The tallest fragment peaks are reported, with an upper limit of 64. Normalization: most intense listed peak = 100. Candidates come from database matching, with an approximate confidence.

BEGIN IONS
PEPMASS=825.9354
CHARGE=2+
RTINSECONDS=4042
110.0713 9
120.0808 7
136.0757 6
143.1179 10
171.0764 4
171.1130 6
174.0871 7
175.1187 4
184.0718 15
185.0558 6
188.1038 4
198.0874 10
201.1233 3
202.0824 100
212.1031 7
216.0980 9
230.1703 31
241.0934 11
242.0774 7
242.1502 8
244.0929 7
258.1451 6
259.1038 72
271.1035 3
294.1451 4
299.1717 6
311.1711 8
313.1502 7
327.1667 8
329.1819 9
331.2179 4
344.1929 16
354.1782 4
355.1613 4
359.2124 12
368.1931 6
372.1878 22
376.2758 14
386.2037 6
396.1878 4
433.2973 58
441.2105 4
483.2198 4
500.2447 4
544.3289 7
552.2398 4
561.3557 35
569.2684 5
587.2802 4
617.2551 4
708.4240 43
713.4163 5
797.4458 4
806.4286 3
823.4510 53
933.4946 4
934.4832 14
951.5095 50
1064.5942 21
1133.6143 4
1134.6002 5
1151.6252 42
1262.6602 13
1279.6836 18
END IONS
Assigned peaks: 376.2758 y1, 433.2973 y2, 561.3557 y3, 708.4240 y4, 823.4510 y5, 951.5095 y6, 1064.5942 y7, 1151.6252 y8, 1279.6836 y9, 202.0824 b2, 259.1038 b3, 372.1878 b4, 500.2447 b5, 587.2802 b6, 544.3289 y3-NH3, 806.4286 y5-NH3, 933.4946 y6-H2O, 934.4832 y6-NH3, 1133.6143 y8-H2O, 1134.6002 y8-NH3, 1262.6602 y9-NH3, 184.0718 b2-H2O, 185.0558 b2-NH3, 241.0934 b3-H2O, 242.0774 b3-NH3, 354.1782 b4-H2O, 355.1613 b4-NH3, 483.2198 b5-NH3, 569.2684 b6-H2O, 174.0871 a2, 344.1929 a4, 143.1179 GI-CO internal, 171.1130 GI internal, 188.1038 QS-CO internal, 198.0874 QS-H2O internal, 201.1233 SL internal, 216.0980 QS internal, 242.1502 IQ internal, 244.0929 QD internal, 258.1451 SGI internal, 299.1717 GIQ internal, 311.1711 IQS-H2O internal, 329.1819 IQS internal, 386.2037 SGIQ internal, 120.0808 Imm-F, 230.1703 cleaved tag
What it could be:
#1 NSGIQSLQDFQGK(tmt) - almost certain, 99%
PTMs: a TMT 6/10/11-plex tag on K13; Molecular formula: C68[13C]4H116N19[15N]O24; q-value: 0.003; Protein: Extracellular solute-binding protein, family 3 (Synpcc7942_0246, Q31RP1); Order taken from the database: N1-S2

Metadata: organism=Synechococcus elongatus PCC 7942 = FACHB-805. The study asks how the circadian clock controls glycogen metabolism in the cyanobacterium Synechococcus elongatus PCC 7942, focusing on rhythmic condensation of glycogen synthase GlgA. Cells collected at dawn and dusk were separated into insoluble pellet and soluble supernatant fractions, and their proteomes were compared by TMT-labelled quantitative proteomics. Experimental condition: strain: PCC 7942; time: dawn; extract: soluble supernatant fraction. Digestion: trypsin. Instrument: Orbitrap Fusion Lumos (fragmentation by HCD).